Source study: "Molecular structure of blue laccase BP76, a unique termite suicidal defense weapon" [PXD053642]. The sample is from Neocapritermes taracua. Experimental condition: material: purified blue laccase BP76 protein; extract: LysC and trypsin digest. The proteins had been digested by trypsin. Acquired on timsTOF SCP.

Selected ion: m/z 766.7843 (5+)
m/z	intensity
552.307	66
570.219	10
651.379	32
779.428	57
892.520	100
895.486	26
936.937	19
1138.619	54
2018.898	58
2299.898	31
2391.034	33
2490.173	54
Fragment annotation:
b6 552.31
b7 651.38
b8 779.43
b9 892.52
b11 1138.62
Peptide matches:
* VPLGANVQIVM(ox)GDVTPASDLHHPFHLHGYDFFVIA - tentative, 60%
* none of these - tentative, 40%